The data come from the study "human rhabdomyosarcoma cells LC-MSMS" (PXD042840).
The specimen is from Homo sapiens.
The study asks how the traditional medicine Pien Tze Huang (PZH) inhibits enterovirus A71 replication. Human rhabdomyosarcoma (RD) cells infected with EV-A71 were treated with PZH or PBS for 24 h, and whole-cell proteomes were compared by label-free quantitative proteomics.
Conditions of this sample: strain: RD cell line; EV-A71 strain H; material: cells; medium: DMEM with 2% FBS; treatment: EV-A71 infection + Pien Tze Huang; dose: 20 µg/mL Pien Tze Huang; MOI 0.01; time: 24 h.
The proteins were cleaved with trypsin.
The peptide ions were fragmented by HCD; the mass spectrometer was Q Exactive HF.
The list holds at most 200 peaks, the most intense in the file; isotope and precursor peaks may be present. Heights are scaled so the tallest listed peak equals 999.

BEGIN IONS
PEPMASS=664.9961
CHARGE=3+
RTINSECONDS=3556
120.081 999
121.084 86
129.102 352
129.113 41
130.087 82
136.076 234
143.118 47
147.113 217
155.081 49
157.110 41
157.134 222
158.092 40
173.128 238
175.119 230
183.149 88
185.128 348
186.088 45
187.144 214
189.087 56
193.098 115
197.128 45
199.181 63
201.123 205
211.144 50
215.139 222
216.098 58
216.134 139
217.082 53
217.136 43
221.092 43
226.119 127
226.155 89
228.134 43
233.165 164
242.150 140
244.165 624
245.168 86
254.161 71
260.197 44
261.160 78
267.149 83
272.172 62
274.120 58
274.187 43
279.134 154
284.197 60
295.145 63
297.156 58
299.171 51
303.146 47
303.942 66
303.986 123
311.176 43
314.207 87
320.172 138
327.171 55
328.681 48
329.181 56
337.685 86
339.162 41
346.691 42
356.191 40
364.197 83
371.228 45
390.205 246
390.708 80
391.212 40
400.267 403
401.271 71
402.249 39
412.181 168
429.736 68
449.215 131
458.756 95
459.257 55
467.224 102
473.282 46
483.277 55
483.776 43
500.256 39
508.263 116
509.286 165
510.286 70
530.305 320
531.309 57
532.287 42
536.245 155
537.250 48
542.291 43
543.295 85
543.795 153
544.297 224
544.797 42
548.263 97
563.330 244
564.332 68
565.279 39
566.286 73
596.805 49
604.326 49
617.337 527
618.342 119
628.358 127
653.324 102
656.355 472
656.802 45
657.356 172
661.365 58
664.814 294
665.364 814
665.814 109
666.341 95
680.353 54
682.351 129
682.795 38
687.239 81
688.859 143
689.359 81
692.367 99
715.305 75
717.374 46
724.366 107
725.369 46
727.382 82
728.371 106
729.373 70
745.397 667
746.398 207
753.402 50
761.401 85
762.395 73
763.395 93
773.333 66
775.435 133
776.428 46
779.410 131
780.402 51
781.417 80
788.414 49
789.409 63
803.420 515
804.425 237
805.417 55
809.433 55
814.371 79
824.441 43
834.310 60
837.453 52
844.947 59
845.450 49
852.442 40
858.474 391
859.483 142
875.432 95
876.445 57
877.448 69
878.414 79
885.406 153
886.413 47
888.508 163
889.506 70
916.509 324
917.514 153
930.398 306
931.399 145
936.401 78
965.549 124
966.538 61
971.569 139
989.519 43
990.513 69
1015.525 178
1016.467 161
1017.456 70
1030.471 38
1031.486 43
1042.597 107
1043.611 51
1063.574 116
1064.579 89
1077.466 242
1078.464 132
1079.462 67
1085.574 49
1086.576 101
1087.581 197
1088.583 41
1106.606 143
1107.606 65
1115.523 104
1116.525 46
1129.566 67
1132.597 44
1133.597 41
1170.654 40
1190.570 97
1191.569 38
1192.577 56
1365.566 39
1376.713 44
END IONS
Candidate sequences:
  RPPSAFFLFC(triox)SEYRPK | probable, 90%
Calculated monoisotopic mass: 1991.9564 Da; Protein's organism: Homo sapiens; Neutral mass: 1991.966 Da
Annotation: 147.113 [y1], 244.165 [y2], 400.267 [y3], 563.330 [y4], 692.367 [y5], 346.691 [y5(2+)], 779.410 [y6], 390.205 [y6(2+)], 930.398 [y7], 1077.466 [y8], 254.161 [b2], 509.286 [b5], 656.355 [b6], 328.681 [b6(2+)], 803.420 [b7], 916.509 [b8], 458.756 [b8(2+)], 1063.574 [b9], 532.287 [b9(2+)], 129.102 [y1-H2O], 130.087 [y1-NH3], 226.155 [y2-H2O], 337.685 [y5-H2O(2+)], 761.401 [y6-H2O], 129.113 [a1], 628.358 [a6], 888.508 [a8], 449.215 [int EYR], 536.245 [int SEYR], 120.081 [immonium F], 136.076 [immonium Y], 121.084 [immonium F isotope], 245.168 [y2 isotope], 390.708 [y6(2+) isotope], 391.212 [y6(2+) 2nd isotope], 401.271 [y3 isotope], 459.257 [b8(2+) isotope], 510.286 [b5 isotope], 537.250 [int SEYR isotope], 564.332 [y4 isotope], 657.356 [b6 isotope], 804.425 [b7 isotope], 889.506 [a8 isotope], 917.514 [b8 isotope], 931.399 [y7 isotope], 1064.579 [b9 isotope], 1078.464 [y8 isotope], 1079.462 [y8 2nd isotope]